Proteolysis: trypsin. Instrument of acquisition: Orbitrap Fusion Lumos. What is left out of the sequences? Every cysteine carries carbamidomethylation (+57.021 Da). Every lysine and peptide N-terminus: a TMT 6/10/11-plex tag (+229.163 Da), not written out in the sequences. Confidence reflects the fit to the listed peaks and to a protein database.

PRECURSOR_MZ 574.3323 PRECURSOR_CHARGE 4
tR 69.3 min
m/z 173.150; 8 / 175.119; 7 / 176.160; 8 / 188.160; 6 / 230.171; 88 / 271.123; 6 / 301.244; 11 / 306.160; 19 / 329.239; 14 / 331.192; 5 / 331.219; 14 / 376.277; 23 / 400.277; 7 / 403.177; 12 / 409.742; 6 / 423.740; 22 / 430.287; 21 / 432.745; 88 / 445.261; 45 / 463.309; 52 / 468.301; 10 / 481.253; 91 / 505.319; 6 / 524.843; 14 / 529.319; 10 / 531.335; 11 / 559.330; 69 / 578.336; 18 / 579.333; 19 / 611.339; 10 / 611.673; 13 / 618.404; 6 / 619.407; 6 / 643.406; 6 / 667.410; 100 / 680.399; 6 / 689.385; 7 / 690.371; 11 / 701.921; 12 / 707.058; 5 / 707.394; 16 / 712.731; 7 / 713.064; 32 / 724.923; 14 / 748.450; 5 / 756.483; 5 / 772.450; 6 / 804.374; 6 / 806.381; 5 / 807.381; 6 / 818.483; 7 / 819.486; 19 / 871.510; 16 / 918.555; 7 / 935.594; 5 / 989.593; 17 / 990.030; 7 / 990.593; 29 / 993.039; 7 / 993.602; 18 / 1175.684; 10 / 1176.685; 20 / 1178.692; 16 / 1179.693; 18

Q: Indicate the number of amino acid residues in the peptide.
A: Number of residues: 14.

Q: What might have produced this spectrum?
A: TVEMRDGEVIKDSK
Certainty: secure

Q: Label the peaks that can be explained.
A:
mz,ion
667.410,y8(2+)
481.253,b6(2+)
230.171,tag ion
559.330,b3
463.309,y2
376.277,y1
423.740,b5(2+)
430.287,b2
579.333,y11(3+)
578.336,y3
724.923,y9(2+)
331.219,b1
524.843,y5(2+)
611.673,b12(3+)+i
403.177,internal MRD
690.371,b4
531.335,a3
611.339,b12(3+)
468.301,y4(2+)
935.594,y4

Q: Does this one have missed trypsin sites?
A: 2, located after R5 and K11.